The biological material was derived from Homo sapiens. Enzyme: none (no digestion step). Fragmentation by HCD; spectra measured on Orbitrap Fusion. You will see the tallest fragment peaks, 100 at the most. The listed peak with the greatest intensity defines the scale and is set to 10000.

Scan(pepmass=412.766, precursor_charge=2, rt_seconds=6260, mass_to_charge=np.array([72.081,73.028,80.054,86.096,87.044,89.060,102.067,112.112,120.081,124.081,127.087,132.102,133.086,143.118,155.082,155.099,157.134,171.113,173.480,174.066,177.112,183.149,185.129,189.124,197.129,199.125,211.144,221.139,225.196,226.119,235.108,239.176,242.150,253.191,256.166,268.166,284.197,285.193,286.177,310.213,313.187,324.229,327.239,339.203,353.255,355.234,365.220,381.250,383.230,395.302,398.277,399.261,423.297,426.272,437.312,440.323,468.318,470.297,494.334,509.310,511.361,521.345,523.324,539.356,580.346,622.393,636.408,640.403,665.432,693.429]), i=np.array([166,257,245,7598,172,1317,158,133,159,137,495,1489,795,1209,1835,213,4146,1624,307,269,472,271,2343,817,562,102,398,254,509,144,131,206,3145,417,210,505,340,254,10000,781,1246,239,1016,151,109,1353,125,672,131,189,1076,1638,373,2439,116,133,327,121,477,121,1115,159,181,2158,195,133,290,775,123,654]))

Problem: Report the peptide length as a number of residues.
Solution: Peptide length = 9 residues.

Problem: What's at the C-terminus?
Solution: Residue: leucine or isoleucine (L/I).

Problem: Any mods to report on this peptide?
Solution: No.

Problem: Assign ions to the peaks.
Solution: 132.102 [y1 +L], 189.124 [y2 +G], 286.177 [y3 +P], 399.261 [y4 +L], 470.297 [y5 +A], 640.403 [y7 +GL], 185.129 [b2 +AL], 242.150 [b3 +G], 355.234 [b4 +L], 426.272 [b5 +A], 539.356 [b6 +L], 636.408 [b7 +P], 693.429 [b8 +G], 171.113 [y2-H2O], 268.166 [y3-H2O], 381.250 [y4-H2O], 521.345 [b6-H2O], 157.134 [a2], 327.239 [a4], 398.277 [a5], 511.361 [a6], 665.432 [a8], 127.087 [internal-PG-CO], 155.082 [internal-PG], 183.149 [internal-LP-CO], 211.144 [internal-LP], 284.197 [internal-LGL], 339.203 [internal-ALPG], 86.096 [imm L/I]

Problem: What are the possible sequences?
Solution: ALGLALPGL, almost certain

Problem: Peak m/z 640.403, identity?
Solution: What appears at m/z 640.403 is y7, namely the last 7 residues (GLALPGL), charge 1+.

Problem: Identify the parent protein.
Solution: Antigen peptide transporter 1 (TAP1, Q03518), residues 102 to 110.

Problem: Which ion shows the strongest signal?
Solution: For m/z 286.177, the assignment is y3: the last 3 residues (PGL), charge 1+.

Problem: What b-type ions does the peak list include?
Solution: b2, b3, b4, b5, b6, b7 and b8.